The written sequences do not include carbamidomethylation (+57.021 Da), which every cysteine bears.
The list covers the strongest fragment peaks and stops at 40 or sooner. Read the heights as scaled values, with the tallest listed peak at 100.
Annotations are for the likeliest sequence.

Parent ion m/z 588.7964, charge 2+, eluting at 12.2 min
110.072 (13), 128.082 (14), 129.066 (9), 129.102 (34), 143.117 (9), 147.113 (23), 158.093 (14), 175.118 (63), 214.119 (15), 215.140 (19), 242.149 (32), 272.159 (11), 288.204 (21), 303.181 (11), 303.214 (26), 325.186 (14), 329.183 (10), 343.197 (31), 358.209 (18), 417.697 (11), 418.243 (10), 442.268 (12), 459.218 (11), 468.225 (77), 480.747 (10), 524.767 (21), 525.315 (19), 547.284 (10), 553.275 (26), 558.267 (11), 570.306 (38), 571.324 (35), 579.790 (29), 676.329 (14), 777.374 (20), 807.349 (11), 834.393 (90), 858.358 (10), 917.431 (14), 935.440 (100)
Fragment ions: 147.11 (y1 +K), 303.21 (y2 +R), 418.24 (y3 +D), 547.28 (y4 +E), 676.33 (y5 +E), 777.37 (y6 +T), 834.39 (y7 +G), 417.70 (y7(2+)), 935.44 (y8 +T), 468.23 (y8(2+)), 524.77 (y9(2+) +I), 553.28 (y10(2+) +G), 129.07 (b2 +AG), 242.15 (b3 +I), 343.20 (b4 +T), 129.10 (y1-H2O), 917.43 (y8-H2O), 459.22 (y8-H2O(2+)), 325.19 (b4-H2O), 579.79 (parent-H2O(2+)), 215.14 (internal IT), 272.16 (internal GIT), 329.18 (internal GITG)
Matches:
1. AGITGTEEDRK (99%)
Formula: C47H81N15O20; Calculated monoisotopic mass: 1175.5782 Da; Share of listed intensity explained: 66%; Backbone bonds with an ion: 10 of 10; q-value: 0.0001; Measured neutral mass: 1175.578 Da; Order not fixed by the main ion series: none

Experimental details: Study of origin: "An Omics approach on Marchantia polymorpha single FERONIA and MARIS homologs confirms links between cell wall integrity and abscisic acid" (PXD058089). Sample organism: Marchantia polymorpha. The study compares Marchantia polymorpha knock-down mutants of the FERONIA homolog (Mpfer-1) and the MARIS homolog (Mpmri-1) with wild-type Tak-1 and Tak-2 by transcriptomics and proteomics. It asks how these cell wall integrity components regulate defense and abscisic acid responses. Sample details: run type: fraction series; material: thallus with rhizoids; pooled conditions: Tak-1, Tak-2, Mpfer-1, Mpmri-1; extract: strong cation exchange fractionation; fraction: SCX fraction 7. The proteins underwent trypsin digestion. Instrument and fragmentation method: Q Exactive Plus, HCD.